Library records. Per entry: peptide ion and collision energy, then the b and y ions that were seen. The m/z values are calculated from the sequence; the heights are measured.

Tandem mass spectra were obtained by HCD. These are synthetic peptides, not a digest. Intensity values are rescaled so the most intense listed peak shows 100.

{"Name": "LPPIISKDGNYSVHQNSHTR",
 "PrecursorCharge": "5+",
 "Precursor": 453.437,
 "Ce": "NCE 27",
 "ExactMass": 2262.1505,
 "mz_values": [614.966,211.144,577.272,440.213,652.661,685.012,533.263,757.840,865.404,371.683,700.327,742.359,614.300,614.794,489.747,500.258,548.261,293.811,879.418,413.226,410.199,207.116,276.167],
 "intensity_values": [100,53,43,41,41,24,23,20,20,17,17,16,15,10,10,9,9,7,6,6,6,5,5],
 "annotation": ["y16+++","b2","y15+++","y7++","y17+++","y18+++","y9++","y13++","y15++","y6++","y12++","y6","y5","y10++","y8++","y4","y14+++","y7+++","y7","y3","y10+++","y3++","y2"]}

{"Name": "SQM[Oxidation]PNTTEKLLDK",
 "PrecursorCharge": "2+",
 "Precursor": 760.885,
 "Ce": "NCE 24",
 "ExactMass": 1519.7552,
 "mz_values": [1158.636,653.340,216.098,363.133,262.140,1305.672,147.113,616.403,1374.657,1259.630,375.224,687.832,846.493,488.308,947.541,579.822,717.369,745.445,905.367,1033.462,1146.546],
 "intensity_values": [100,70,41,38,23,14,11,9,9,9,8,6,5,5,5,5,4,4,3,3,3],
 "annotation": ["y10","y11++","b2","b3","y2","y11","y1","y5","b12","b11","y3","b12++","y7","y4","y8","y10++","y12++","y6","b8","b9","b10"]}

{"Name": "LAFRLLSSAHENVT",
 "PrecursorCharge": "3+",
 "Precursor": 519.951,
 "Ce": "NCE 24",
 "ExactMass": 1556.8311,
 "mz_values": [670.359,719.894,120.066,687.362,722.881,613.828,613.338,185.128,844.380,601.382,548.817,219.134,357.737,757.348,959.567,401.253,110.071,801.498,301.195,422.693,1096.626],
 "intensity_values": [100,91,44,20,15,12,8,7,4,3,3,2,2,2,1,1,1,1,1,1,1],
 "annotation": ["b12++","b13++","y1","y12++","y13++","y11++","b11++","b2","y8","b5","b10++","y2","b6++","y7","b9","b7++","H immonium","b7","b5++","y8++","b10"]}

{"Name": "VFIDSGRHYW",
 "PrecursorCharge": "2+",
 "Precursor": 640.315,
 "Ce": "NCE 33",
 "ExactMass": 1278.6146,
 "mz_values": [247.144,920.401,805.374,1033.485,205.097,368.160,912.469,718.342,517.246,775.410,403.191,460.704,505.219,456.738],
 "intensity_values": [100,66,55,41,33,19,15,13,11,10,6,5,5,4],
 "annotation": ["b2","y7","y6","y8","y1","y2","b8","y5","y8++","b7","y6++","y7++","y3","b8++"]}

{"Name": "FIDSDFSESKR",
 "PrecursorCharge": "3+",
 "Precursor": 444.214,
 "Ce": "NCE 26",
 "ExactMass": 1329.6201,
 "mz_values": [535.741,478.228,606.321,592.283,377.198,434.712,753.389,261.160,868.416,519.289,390.246,955.448,175.119,1070.475,303.664,578.246,303.214,195.627,376.187,463.219,260.148],
 "intensity_values": [100,20,19,19,14,10,9,8,7,6,5,3,3,2,2,1,1,1,1,1,1],
 "annotation": ["y9++","y8++","y5","y10++","y6++","y7++","y6","b2","y7","y4","y3","y8","y1","y9","y5++","b5","y2","y3++","b3","b4","y4++"]}

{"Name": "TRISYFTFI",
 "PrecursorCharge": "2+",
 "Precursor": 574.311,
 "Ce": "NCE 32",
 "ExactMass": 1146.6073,
 "mz_values": [869.452,279.170,768.404,621.336,1016.520,132.102,458.272,435.229,258.156,380.218,371.240],
 "intensity_values": [100,53,50,38,35,33,6,5,4,3,2],
 "annotation": ["b7","y2","b6","b5","b8","y1","b4","b7++","b2","y3","b3"]}

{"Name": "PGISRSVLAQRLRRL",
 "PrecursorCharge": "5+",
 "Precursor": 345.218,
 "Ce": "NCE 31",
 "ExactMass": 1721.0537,
 "mz_values": [485.639,456.796,513.338,342.561,132.102,288.203,155.081,404.595,606.388,304.867,349.203,299.669,523.334],
 "intensity_values": [100,24,23,12,11,10,9,8,7,6,4,4,4],
 "annotation": ["y12+++","y7++","y8++","y8+++","y1","y2","b2","y10+++","y10++","y7+++","b7++","b6++","y13+++"]}

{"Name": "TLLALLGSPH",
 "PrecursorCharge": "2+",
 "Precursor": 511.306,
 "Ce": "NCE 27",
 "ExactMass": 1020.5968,
 "mz_values": [215.139,397.183,807.472,694.388,510.267,623.351,328.223,253.130,156.077,399.260,512.344,625.428,340.162,404.240],
 "intensity_values": [100,95,93,83,76,65,64,60,50,40,26,16,15,14],
 "annotation": ["b2","y4","y8","y7","y5","y6","b3","y2","y1","b4","b5","b6","y3","y8++"]}

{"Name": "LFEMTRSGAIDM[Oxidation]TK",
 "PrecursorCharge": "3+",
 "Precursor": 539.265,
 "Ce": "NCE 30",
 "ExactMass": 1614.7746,
 "mz_values": [678.318,751.853,613.797,261.160,147.113,548.277,395.196,248.160,510.223,390.202,623.307,751.365,838.398,694.344,993.482,497.753,312.157],
 "intensity_values": [100,46,29,12,8,7,6,6,4,3,2,1,1,1,1,1,1],
 "annotation": ["y12++","y13++","y11++","b2","y1","y10++","y3","y2","y4","b3","y5","y7","y8","y6","b9","y9++","y5++"]}

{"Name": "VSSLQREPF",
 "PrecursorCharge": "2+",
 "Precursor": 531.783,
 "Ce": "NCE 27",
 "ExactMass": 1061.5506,
 "mz_values": [876.457,963.489,676.341,263.139,800.426,187.108,548.283,789.425,438.732,482.248,166.086,671.383,395.216,274.140,400.717,449.243,387.224,338.674,515.282,392.182],
 "intensity_values": [100,69,68,62,55,37,30,29,12,11,10,7,7,7,5,4,3,3,2,2],
 "annotation": ["y7","y8","y5","y2","b7","b2","y4","y6","y7++","y8++","y1","b6","y6++","b3","b7++","b8++","b4","y5++","b5","y3"]}

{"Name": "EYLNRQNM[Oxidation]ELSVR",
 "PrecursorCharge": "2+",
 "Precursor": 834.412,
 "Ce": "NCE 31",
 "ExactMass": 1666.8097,
 "mz_values": [769.891,175.119,474.303,361.219,293.113,1194.521,1493.705,992.483,654.306,1307.605,918.443,676.341,274.187],
 "intensity_values": [100,78,71,21,21,19,11,9,8,7,7,6,5],
 "annotation": ["y12++","y1","y4","y3","b2","b9","b12","y8","b10++","b10","b7","b5","y2"]}

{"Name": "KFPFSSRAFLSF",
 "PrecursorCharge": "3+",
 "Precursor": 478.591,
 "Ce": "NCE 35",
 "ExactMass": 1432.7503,
 "mz_values": [166.086,253.118,276.171,534.785,591.327,634.843,461.251,1068.562,914.473,373.223],
 "intensity_values": [100,32,17,17,9,5,5,2,1,1],
 "annotation": ["y1","y2","b2","b9++","b10++","b11++","b8++","b9","y8","b3"]}

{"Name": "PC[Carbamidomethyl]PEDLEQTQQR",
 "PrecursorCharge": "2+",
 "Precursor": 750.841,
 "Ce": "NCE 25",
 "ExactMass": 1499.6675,
 "mz_values": [1243.591,258.091,622.299,702.315,902.469,660.342,789.385,1017.496,599.213,532.284,484.186,1146.539,712.297,431.236,175.119,969.398,303.178,841.340],
 "intensity_values": [100,86,40,26,13,8,8,7,6,4,3,3,2,2,1,1,1,1],
 "annotation": ["y10","b2","y10++","y11++","y7","y5","y6","y8","b5","y4","b4","y9","b6","y3","y1","b8","y2","b7"]}

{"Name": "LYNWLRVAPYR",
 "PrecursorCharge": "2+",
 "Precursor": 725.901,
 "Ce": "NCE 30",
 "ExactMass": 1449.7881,
 "mz_values": [175.119,1016.568,1276.684,391.198,277.155,435.235,605.341,506.272,587.828,530.806,669.359,761.442,381.224],
 "intensity_values": [100,48,44,29,28,25,24,23,22,10,7,7,6],
 "annotation": ["y1","b8","b10","b3","b2","y3","y5","y4","y9++","y8++","y10++","y6","y6++"]}